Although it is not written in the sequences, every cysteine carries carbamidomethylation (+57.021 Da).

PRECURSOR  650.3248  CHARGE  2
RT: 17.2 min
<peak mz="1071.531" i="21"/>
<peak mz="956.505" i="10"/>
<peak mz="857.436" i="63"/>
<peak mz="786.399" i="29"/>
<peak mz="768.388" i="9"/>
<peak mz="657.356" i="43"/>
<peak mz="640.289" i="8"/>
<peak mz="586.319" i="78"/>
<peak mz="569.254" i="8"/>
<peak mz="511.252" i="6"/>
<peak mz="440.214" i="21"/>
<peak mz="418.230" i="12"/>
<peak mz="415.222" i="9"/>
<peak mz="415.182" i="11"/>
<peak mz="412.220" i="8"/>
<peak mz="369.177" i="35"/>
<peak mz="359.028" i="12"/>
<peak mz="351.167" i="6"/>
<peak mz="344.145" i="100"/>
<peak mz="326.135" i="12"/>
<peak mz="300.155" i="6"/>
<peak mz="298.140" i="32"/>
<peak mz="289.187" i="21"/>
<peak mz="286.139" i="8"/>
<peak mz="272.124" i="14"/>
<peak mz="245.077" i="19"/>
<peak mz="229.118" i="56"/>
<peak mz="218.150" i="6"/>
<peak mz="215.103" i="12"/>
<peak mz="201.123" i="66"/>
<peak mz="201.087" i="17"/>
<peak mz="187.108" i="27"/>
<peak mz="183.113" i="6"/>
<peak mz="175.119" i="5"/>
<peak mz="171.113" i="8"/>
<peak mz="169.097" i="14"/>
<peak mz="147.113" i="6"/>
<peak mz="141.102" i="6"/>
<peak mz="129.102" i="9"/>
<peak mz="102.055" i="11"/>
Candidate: VEDVAEAPAEAAK
Assignment confidence: very strong, 99%
Modified residues: none
Formula: C55H90N14O22
Mass error: -0.3 ppm
Intensity explained: 92%
Observed mass: 1298.635 Da
Order not shown by the fragments: V1-E2, P8-A9
Peaks accounted for: 147.113 is y1, 218.150 is y2, 289.187 is y3, 418.230 is y4, 586.319 is y6, 657.356 is y7, 786.399 is y8, 857.436 is y9, 956.505 is y10, 1071.531 is y11, 229.118 is b2, 344.145 is b3, 129.102 is y1-H2O, 768.388 is y8-H2O, 326.135 is b3-H2O, 201.123 is a2, 141.102 is internal AP-CO, 169.097 is internal AP, 171.113 is internal VA, 187.108 is internal DV-CO, 201.087 is internal AE, 215.103 is internal DV, 245.077 is internal ED, 272.124 is internal AEA, 286.139 is internal DVA, 298.140 is internal EAP, 300.155 is internal VAE, 369.177 is internal AEAP, 415.182 is internal EDVA, 440.214 is internal PAEAA, 102.055 is imm E

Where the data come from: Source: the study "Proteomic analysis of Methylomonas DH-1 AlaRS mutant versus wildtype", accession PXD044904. In terms of species, the sample is from Methylomonas sp. Conditions of this sample: strain: DH-1; material: cells; medium: nitrate mineral salts medium with 20% methane. The digesting enzyme was trypsin. Instrument: Q Exactive Plus; fragmentation: HCD.